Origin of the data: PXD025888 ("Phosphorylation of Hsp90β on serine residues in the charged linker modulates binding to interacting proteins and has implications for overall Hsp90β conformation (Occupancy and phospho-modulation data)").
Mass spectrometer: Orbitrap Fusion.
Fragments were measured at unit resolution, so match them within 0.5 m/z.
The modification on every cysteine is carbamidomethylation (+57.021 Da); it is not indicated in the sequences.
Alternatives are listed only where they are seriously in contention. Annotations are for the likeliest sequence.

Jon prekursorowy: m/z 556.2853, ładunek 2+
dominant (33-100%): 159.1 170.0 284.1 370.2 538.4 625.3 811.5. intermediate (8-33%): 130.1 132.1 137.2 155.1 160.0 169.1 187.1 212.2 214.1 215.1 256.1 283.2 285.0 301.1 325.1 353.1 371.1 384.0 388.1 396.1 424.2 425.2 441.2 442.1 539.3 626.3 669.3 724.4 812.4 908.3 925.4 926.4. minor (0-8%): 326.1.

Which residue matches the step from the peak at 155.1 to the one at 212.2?
Gap: 57.1 | Match: glycine (G) | Residue mass: 57.0

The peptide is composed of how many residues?
Residue count: 11.

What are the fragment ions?
155.1 (y1 +K[Label:13C(6)15N(2)]); 212.2 (y2 +G); 283.2 (y3 +A); 441.2 (y5 +AS); 538.4 (y6 +P); 625.3 (y7 +S); 811.5 (y9 +SV); 925.4 (y10 +N); 301.1 (b2 +WN); 388.1 (b3 +S); 137.2 (y1-18); 284.1 (b2-17); 370.2 (y4 or b3-18); 724.4 (y8 or b7-18); 539.3 (y6 isotope); 626.3 (y7 isotope); 926.4 (y10 isotope)

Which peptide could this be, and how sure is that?
1. WNSVSPASAGK[Label:13C(6)15N(2)]: secure